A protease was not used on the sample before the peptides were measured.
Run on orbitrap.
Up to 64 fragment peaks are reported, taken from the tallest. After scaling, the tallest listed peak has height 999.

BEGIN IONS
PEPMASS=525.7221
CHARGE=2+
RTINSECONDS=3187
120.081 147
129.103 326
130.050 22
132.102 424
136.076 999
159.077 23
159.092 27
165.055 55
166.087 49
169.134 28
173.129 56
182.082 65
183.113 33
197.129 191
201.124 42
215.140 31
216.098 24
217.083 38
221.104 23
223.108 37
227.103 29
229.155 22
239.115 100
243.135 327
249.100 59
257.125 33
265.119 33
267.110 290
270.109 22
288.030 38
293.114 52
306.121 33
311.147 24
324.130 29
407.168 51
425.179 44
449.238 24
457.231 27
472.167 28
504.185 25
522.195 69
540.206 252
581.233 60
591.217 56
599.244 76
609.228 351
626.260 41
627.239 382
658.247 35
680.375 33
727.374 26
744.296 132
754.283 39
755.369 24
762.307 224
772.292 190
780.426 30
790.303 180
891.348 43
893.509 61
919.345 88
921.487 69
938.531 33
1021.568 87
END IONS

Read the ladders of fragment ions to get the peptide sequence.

Precursor m/z = 525.7221, charge = 2+, neutral mass = 1049.430 Da.

The b series goes from the N-terminus, and its starting value is a proton (1.007):
b2 267.110: +266.103 = a mass that would fit E + H
b3 324.130: +57.020 = G
b4 425.179: +101.049 = T
b5 540.206: +115.027 = D
b6 627.239: +87.033 = S
b7 790.303: +163.064 = Y
b8 919.345: +129.042 = E
Subtracting water and the last b ion from MH+: 113.08 = L/I

The steps fix [gap 266.103]GTDSYEL, where a mass stands for residues that they leave open. Read L as L or I.

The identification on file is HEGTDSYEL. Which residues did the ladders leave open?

HE weighs 266.102, for the gap of 266.103.
The whole peptide comes to 1049.430 Da, against 1049.430 measured.

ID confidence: 99%
Assigned peaks: 132.102 (y1) | 267.110 (b2) | 324.130 (b3) | 425.179 (b4) | 540.206 (b5) | 627.239 (b6) | 790.303 (b7) | 919.345 (b8) | 243.135 (y2-18) | 249.100 (b2-18) | 306.121 (b3-18) | 407.168 (b4-18) | 522.195 (b5-18) | 609.228 (b6-18) | 772.292 (b7-18) | 239.115 (a2) | 599.244 (a6) | 762.307 (a7) | 891.348 (a8) | 159.077 (int GT) | 217.083 (int TD) | 265.119 (int YE-28) | 293.114 (int YE) | 136.076 (Imm-Y)